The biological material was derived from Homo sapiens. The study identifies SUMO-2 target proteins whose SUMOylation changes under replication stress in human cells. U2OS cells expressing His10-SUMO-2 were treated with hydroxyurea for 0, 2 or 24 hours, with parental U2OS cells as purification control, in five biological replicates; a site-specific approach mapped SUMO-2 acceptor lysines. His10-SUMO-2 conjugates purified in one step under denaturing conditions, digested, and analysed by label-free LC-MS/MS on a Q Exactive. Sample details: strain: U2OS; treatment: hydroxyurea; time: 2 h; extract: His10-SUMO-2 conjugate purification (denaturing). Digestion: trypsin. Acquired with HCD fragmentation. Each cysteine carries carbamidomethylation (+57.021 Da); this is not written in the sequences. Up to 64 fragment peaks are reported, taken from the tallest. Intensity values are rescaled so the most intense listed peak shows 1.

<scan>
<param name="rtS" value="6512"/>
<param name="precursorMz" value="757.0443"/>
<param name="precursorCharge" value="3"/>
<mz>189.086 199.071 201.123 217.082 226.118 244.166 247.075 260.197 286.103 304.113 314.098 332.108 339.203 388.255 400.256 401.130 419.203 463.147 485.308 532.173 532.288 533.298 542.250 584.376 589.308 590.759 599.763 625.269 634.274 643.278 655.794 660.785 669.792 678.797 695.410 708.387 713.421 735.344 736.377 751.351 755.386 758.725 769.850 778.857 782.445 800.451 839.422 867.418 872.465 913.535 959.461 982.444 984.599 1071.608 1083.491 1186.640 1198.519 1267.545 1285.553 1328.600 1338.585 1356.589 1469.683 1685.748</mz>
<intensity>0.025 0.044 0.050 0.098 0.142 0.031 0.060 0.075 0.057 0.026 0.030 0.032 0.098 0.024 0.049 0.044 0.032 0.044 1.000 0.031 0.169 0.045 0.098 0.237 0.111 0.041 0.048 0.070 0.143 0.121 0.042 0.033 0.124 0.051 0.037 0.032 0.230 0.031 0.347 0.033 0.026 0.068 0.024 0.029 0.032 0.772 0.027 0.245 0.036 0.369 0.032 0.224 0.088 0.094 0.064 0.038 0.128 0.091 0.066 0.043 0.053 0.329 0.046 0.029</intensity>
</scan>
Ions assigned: 189.09 is internal DT-CO; 199.07 is internal DT-H2O; 201.12 is internal LS; 217.08 is internal DT; 226.12 is internal PQ; 247.08 is internal MD; 260.20 is y2; 286.10 is internal TDS-H2O; 304.11 is internal TDS; 314.10 is internal DTD-H2O; 332.11 is internal DTD; 339.20 is internal PQL; 388.26 is y3; 419.20 is b3; 463.15 is internal MDTD; 485.31 is y4; 532.29 is b4; 542.25 is b9(2+); 584.38 is y5; 589.31 is b5; 590.76 is b10-H2O(2+); 599.76 is b10(2+); 634.27 is b11-H2O(2+); 643.28 is b11(2+); 669.79 is b12-H2O(2+); 678.80 is b12(2+); 695.41 is y6-H2O; 708.39 is a6; 713.42 is y6; 735.34 is b13(2+); 736.38 is b6; 769.85 is b14-H2O(2+); 778.86 is b14(2+); 782.45 is y7-H2O; 800.45 is y7; 839.42 is a7; 867.42 is b7; 913.54 is y8; 982.44 is b8; 1071.61 is y10; 1083.49 is b9; 1186.64 is y11; 1198.52 is b10; 1267.55 is b11-H2O; 1285.55 is b11; 1328.60 is a12; 1338.59 is b12-H2O; 1356.59 is b12; 1469.68 is b13; 1685.75 is b15
Best match: RDFLGFMDTDSALSEVPQLK
Probability: 0.99
Modifications: none; Chemical formula: C100H157N25O33S; Mass error: +0.6 ppm; Explained intensity: 91%; Stretches of unproven order: R1-F3, L19-K20